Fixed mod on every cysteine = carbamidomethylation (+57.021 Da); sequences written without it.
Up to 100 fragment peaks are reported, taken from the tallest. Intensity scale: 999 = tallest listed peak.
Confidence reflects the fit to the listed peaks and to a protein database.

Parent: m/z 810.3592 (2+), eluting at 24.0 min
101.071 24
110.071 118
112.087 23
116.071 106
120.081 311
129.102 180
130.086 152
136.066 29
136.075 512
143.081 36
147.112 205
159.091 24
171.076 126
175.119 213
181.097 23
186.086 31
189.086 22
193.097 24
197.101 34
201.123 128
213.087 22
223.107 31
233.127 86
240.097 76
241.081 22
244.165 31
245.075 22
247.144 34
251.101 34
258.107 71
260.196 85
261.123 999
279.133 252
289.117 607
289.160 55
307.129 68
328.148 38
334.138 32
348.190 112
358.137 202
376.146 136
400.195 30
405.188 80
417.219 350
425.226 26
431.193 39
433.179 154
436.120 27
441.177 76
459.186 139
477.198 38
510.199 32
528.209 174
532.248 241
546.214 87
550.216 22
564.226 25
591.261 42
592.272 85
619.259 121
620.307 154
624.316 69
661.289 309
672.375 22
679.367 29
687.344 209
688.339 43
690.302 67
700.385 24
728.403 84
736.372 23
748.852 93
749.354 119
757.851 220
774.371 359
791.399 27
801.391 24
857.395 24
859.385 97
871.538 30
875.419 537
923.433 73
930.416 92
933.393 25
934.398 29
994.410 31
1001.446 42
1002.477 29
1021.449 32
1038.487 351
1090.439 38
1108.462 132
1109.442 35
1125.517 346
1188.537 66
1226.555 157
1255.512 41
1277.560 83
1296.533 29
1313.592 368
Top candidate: (ac)-TYSTSYTLEDQNR (99%)
Modifications: acetylation on the N-terminus
Molecular formula: C68H102N18O28
Calculated monoisotopic mass: 1618.7111 Da
Precursor error: -4.5 ppm
Bonds covered: 11 of 12
Source protein: UDP-glucuronosyltransferase 1A10 (UGT1A10, Q9HAW8)
Organism: Homo sapiens
Precursor neutral mass: 1618.704 Da
Marked peaks:
101.07  imm. Q
112.09  imm. R-NH3
116.07  a1
136.08  imm. Y
171.08  int(ST-H2O)
175.12  y1
189.09  int(ST)
223.11  int(YS-CO)
245.08  int(ED)
251.10  int(YS)
279.13  a2
289.12  b2-H2O
289.16  y2
307.13  b2
358.14  int(DQN)
376.15  b3-H2O
400.20  y3-NH3
417.22  y3
477.20  b4-H2O
532.25  y4
564.23  b5-H2O
661.29  y5
774.37  y6
875.42  y7
1021.45  y8-NH3
1038.49  y8
1125.52  y9
1226.56  y10
1313.59  y11

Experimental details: The sample was taken from Homo sapiens. Sample conditions: run type: fraction series; strain: MHCC97H; material: cells; health: hepatocellular carcinoma; method: Q Exactive, data-dependent LC-MS/MS. Precursor fragmentation: HCD.